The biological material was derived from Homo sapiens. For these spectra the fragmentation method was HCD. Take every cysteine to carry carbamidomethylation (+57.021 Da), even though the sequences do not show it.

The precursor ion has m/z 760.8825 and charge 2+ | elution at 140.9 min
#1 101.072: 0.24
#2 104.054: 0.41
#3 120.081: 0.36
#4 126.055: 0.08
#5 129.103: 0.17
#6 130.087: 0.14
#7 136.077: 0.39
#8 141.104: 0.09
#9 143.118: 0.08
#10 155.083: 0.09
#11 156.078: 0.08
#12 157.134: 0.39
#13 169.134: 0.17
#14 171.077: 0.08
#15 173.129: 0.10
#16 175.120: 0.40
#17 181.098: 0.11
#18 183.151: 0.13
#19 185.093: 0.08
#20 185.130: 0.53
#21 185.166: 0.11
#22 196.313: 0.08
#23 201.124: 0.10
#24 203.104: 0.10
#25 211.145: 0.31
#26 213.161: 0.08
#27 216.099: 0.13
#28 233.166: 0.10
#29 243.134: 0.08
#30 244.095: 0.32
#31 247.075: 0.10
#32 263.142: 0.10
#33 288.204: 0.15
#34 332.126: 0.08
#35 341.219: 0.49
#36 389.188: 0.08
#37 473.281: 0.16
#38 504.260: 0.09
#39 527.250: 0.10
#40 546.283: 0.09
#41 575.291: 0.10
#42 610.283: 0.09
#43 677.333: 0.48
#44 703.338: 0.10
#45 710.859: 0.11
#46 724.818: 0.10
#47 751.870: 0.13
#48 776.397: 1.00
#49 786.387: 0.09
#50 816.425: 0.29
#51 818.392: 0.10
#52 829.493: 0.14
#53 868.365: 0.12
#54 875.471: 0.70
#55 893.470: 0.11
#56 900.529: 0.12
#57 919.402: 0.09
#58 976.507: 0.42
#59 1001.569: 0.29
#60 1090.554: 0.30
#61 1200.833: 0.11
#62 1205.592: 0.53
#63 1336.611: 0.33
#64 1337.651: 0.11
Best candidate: IAMDNTVVMEEIR (confident, 99%)
PTMs: none
Molecular formula: C63H109N17O22S2
Theoretical neutral mass: 1519.7375 Da
Precursor error: +8.5 ppm
Intensity explained: 49%
Cleavages seen: 10 of 12
Protein match: Cysteine protease ATG4B (ATG4B, Q9Y4P1)
Location: 168-180
Precursor neutral mass: 1519.750 Da
Residues the ladder does not order: I1-A2
Marked peaks:
#1 101.072: 0.24 = ?
#2 104.054: 0.41 = imm(M)
#3 120.081: 0.36 = ?
#4 126.055: 0.08 = ?
#5 129.103: 0.17 = ?
#6 130.087: 0.14 = ?
#7 136.077: 0.39 = ?
#8 141.104: 0.09 = ?
#9 143.118: 0.08 = ?
#10 155.083: 0.09 = ?
#11 156.078: 0.08 = ?
#12 157.134: 0.39 = a2
#13 169.134: 0.17 = ?
#14 171.077: 0.08 = ?
#15 173.129: 0.10 = internal-TV-28
#16 175.120: 0.40 = y1
#17 181.098: 0.11 = ?
#18 183.151: 0.13 = ?
#19 185.093: 0.08 = ?
#20 185.130: 0.53 = b2
#21 185.166: 0.11 = ?
#22 196.313: 0.08 = ?
#23 201.124: 0.10 = internal-TV
#24 203.104: 0.10 = ?
#25 211.145: 0.31 = ?
#26 213.161: 0.08 = ?
#27 216.099: 0.13 = internal-NT
#28 233.166: 0.10 = ?
#29 243.134: 0.08 = internal-EI
#30 244.095: 0.32 = ?
#31 247.075: 0.10 = internal-MD
#32 263.142: 0.10 = ?
#33 288.204: 0.15 = y2
#34 332.126: 0.08 = ?
#35 341.219: 0.49 = ?
#36 389.188: 0.08 = ?
#37 473.281: 0.16 = ?
#38 504.260: 0.09 = ?
#39 527.250: 0.10 = ?
#40 546.283: 0.09 = y4
#41 575.291: 0.10 = ?
#42 610.283: 0.09 = ?
#43 677.333: 0.48 = y5
#44 703.338: 0.10 = ?
#45 710.859: 0.11 = ?
#46 724.818: 0.10 = ?
#47 751.870: 0.13 = p-18^2+
#48 776.397: 1.00 = y6
#49 786.387: 0.09 = ?
#50 816.425: 0.29 = ?
#51 818.392: 0.10 = ?
#52 829.493: 0.14 = ?
#53 868.365: 0.12 = ?
#54 875.471: 0.70 = y7
#55 893.470: 0.11 = ?
#56 900.529: 0.12 = ?
#57 919.402: 0.09 = ?
#58 976.507: 0.42 = y8
#59 1001.569: 0.29 = ?
#60 1090.554: 0.30 = y9
#61 1200.833: 0.11 = ?
#62 1205.592: 0.53 = y10
#63 1336.611: 0.33 = y11
#64 1337.651: 0.11 = ?